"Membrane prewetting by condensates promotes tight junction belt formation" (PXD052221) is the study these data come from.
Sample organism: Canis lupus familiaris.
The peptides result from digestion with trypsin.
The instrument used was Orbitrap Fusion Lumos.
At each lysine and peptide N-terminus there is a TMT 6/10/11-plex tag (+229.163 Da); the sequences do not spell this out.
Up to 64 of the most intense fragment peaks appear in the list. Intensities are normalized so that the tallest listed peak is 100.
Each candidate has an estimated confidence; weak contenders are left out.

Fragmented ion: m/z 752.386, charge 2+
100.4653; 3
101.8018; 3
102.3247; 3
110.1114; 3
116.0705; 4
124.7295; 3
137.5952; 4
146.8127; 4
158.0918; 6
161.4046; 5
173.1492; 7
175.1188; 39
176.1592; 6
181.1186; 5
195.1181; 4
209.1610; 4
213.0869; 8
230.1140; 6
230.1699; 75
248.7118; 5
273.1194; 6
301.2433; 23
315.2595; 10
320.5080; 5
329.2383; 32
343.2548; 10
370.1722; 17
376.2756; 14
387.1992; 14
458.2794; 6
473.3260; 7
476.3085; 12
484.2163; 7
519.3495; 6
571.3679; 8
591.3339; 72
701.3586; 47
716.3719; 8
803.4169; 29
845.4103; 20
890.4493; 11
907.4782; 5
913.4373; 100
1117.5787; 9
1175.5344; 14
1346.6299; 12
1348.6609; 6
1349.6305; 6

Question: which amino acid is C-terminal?
Arginine [R].

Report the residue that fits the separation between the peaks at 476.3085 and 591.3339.
The difference is 115.0254, which corresponds to aspartate (D), residue mass 115.0269.

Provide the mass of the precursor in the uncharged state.
It is 1502.757 Da, since (m/z − 1.00728) × 2 gives that value.

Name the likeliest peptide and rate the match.
1. VFDPDSLNPDR, probability 0.99

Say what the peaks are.
158.0918 is y1-17, 175.1188 is y1, 213.0869 is internal DP, 230.1699 is intact tag, 273.1194 is y2-17, 301.2433 is a1, 329.2383 is b1, 370.1722 is y3-17, 387.1992 is y3, 476.3085 is b2, 484.2163 is y4-17, 591.3339 is b3, 701.3586 is y6, 803.4169 is b5, 890.4493 is b6, 913.4373 is y8, 1117.5787 is b8, 1175.5344 is y10

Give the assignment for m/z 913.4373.
The peak at m/z 913.4373 is the ion y8, which here means the last 8 residues (PDSLNPDR), charge 1+.